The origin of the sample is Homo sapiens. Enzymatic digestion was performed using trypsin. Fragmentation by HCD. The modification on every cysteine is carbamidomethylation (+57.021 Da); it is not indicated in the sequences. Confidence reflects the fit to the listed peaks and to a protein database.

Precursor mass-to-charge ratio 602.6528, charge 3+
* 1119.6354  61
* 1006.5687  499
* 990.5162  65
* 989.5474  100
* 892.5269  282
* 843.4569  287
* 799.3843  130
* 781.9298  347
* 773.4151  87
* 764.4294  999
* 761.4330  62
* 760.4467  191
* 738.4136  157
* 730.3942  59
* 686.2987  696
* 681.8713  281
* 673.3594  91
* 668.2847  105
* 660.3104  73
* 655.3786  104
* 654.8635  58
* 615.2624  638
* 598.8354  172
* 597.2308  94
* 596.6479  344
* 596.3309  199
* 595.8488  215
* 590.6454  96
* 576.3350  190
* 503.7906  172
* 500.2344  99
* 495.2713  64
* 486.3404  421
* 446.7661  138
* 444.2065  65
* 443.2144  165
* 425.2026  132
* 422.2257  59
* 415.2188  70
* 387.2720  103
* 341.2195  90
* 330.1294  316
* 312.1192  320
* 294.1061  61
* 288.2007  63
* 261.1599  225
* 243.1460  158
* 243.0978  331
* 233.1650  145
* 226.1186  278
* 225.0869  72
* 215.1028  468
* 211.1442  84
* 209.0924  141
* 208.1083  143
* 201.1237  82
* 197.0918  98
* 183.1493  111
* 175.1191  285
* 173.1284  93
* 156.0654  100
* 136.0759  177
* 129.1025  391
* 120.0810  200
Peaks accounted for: imm. Y = 136.08 | y1 = 175.12 | y2 = 288.20 | y3 = 387.27 | b4 = 444.21 | y7^2 = 446.77 | y4 = 486.34 | y8-17^2 = 495.27 | y8^2 = 503.79 | y10^2 = 595.85 | precursor-18^3 = 596.65 | y12-17^2 = 673.36 | y12^2 = 681.87 | y13^2 = 738.41 | y6 = 764.43 | y14-17^2 = 773.42 | y14^2 = 781.93 | y7 = 892.53 | y8-17 = 989.55 | y8 = 1006.57
Possible identities:
#1 [Acetyl]-NSSLGDAINKYDVVIR | highly likely
Mods: acetylation on the N-terminus
Chemical formula: C78H128N22O27
Calculated mass: 1804.9319 Da
Precursor error: +2.6 ppm
Source protein: CMP-N-acetylneuraminate-beta-galactosamide-alpha-2,3-sialyltransferase 4 (ST3GAL4, Q11206)
Position in protein: 131-146
Order taken from the database: N1-S2, G5-D6, A7-I8, Y11-D12